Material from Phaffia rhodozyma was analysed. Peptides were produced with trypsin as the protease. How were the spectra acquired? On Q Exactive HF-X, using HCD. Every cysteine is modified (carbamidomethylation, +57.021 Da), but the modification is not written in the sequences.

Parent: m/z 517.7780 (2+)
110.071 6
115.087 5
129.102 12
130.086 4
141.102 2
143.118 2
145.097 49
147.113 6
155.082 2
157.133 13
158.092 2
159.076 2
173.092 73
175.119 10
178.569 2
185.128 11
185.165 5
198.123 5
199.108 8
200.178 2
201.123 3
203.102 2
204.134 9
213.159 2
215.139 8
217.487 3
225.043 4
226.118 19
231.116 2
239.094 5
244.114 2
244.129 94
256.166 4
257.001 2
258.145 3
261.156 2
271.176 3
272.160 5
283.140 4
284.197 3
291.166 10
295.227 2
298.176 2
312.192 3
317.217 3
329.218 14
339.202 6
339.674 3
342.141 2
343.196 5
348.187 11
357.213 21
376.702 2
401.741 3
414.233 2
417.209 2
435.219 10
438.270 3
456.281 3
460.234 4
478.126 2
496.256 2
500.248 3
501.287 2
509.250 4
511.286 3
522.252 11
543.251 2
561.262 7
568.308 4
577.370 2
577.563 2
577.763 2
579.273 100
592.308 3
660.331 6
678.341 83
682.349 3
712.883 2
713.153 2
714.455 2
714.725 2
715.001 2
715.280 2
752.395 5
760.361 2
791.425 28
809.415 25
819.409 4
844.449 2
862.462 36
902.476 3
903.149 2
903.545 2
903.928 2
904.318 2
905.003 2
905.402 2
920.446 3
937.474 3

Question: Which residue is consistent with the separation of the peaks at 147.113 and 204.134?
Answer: Taking the difference yields 57.021, in agreement with glycine (G), residue mass 57.021.

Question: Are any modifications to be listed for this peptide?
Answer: No, none to report.

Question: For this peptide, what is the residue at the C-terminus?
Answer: Lysine, i.e. K.

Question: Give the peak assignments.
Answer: 129.102 y1-18, 130.086 y1-17, 145.097 a2, 147.113 y1, 155.082 b2-18, 157.133 int(AL-28), 173.092 b2, 185.128 int(AL), 185.165 int(LV-28), 204.134 y2, 213.159 int(LV), 226.118 b3-18, 244.129 b3, 256.166 int(AAL), 284.197 int(ALV), 291.166 y3, 329.218 a4, 339.202 b4-18, 339.674 y8(2+), 348.187 y4, 357.213 b4, 417.209 y5-18, 435.219 y5, 438.270 b5-18, 456.281 b5, 522.252 y6, 561.262 y7-18, 579.273 y7, 660.331 y8-18, 678.341 y8, 791.425 y9, 844.449 y10-18, 862.462 y10

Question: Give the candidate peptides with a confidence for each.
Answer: TAALVGSSGSGK (prob. 99%)

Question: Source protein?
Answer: p-loop containing nucleoside triphosphate hydrolase protein (A0A0F7SFD7), residues 461 to 472.

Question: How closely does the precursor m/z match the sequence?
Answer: +1.0 ppm, based on a calculated m/z of 517.7775.

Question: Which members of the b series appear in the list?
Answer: b2, b3, b4 and b5.